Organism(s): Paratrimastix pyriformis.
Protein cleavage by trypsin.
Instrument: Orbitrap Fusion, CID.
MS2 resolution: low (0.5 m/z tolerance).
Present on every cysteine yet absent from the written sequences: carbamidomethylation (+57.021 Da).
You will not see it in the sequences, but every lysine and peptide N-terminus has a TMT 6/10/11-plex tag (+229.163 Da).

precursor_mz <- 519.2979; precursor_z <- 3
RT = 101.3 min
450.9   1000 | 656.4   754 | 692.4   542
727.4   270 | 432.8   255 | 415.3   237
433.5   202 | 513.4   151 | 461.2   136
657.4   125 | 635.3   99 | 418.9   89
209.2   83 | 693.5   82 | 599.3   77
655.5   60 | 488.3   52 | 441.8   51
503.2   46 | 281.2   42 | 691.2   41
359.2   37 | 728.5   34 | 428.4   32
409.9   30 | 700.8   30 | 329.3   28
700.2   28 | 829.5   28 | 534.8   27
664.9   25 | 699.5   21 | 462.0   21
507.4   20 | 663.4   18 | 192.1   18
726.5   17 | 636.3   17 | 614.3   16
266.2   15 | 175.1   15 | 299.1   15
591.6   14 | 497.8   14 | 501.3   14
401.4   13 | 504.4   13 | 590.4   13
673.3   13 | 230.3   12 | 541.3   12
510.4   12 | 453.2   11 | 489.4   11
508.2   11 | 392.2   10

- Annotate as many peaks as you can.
  y3 +LAR (359.2), y4 +E (488.3), y5 +F (635.3), y6 +G (692.4), y7 +H (829.5), y7++ (415.3), y8++ +A (450.9), b1 +V (329.3), b2 +V (428.4), b4 +ID (656.4), b5 +A (727.4), b6++ +H (432.8), b7++ +G (461.2), b8++ +F (534.8), b9++ +E (599.3), y8-H2O++ (441.8), a5 (699.5), y4 iso1 (489.4), y5 iso1 (636.3), b4 iso1 (657.4), y6 iso1 (693.5), b5 iso1 (728.5)

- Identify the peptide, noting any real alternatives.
  VVIDAHGFELAR
Confidence in the match: confident, 99%
Next best: nothing close

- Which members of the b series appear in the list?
  b1, b2, b4, b5, b6, b7, b8 and b9.